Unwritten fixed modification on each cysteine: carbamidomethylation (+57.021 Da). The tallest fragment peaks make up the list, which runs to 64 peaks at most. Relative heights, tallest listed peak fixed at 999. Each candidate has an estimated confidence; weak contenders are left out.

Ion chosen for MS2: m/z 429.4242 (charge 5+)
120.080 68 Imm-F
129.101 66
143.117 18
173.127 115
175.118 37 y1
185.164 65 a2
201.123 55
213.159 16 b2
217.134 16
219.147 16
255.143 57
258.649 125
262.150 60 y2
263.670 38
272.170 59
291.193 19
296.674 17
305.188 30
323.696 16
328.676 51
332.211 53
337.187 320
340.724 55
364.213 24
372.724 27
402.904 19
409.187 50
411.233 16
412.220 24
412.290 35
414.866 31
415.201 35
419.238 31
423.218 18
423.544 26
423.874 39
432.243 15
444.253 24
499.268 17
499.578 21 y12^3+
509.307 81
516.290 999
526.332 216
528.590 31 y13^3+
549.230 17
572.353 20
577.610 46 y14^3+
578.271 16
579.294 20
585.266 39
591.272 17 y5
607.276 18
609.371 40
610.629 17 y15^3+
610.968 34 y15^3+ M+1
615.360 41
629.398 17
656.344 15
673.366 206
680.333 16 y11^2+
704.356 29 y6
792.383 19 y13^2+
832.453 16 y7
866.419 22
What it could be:
1) IVTVFSHENFHKLDVDSR (0.90)
Calculated mass: 2142.0858 Da; Precursor error: -0.6 ppm; Cleavages seen: 11 of 17; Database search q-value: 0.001; From protein: Ubiquitin carboxyl-terminal hydrolase 47 (CELE_T05H10.1, Q22240); Location: 987-1004; Measured neutral mass: 2142.085 Da

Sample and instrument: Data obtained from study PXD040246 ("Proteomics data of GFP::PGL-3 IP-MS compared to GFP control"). The sample was obtained from Caenorhabditis elegans. Experimental condition: material: embryos; treatment: heat stress (26 °C); extract: GFP-Trap immunoprecipitation. Proteins were proteolysed with trypsin. Acquired on Orbitrap Exploris 480 with HCD.